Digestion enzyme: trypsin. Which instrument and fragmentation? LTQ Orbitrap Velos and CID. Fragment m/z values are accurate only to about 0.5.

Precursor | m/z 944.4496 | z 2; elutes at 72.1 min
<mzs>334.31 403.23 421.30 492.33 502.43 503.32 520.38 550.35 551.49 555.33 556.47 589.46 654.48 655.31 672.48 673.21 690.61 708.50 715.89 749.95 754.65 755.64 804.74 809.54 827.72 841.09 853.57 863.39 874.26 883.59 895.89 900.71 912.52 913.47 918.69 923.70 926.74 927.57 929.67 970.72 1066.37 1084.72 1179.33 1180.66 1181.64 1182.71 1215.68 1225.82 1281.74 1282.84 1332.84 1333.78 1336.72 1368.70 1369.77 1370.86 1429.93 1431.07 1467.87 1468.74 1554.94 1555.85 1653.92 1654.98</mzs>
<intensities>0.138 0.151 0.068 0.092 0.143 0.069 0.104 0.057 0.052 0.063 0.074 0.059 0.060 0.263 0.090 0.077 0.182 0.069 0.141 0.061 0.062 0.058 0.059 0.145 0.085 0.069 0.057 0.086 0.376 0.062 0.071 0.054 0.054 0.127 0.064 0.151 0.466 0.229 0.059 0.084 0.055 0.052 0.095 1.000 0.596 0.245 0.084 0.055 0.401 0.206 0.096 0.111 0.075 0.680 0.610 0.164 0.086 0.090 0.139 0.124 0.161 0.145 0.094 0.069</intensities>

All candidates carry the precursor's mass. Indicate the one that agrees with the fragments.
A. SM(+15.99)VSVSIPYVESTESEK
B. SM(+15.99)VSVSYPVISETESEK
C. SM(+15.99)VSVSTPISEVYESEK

Chosen: C (SM(+15.99)VSVSTPISEVYESEK).

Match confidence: 99%
Ions assigned: y4 (492.33), y5 (655.31), y6 (754.65), y7 (883.59), y8 (970.72), y10 (1180.66), y11 (1281.74), y12 (1368.70), y13 (1467.87), y14 (1554.94), y15 (1653.92), y15(2+) (827.72), b3 (334.31), b4 (421.30), b5 (520.38), b7 (708.50), b9 (918.69), b4-H2O (403.23), b5-H2O (502.43), b6-H2O (589.46), b7-H2O (690.61), b9-H2O (900.71), b12-H2O (1215.68), y10 isotope (1181.64), y11 isotope (1282.84), y12 isotope (1369.77), y13 isotope (1468.74), y14 isotope (1555.85), y15 isotope (1654.98)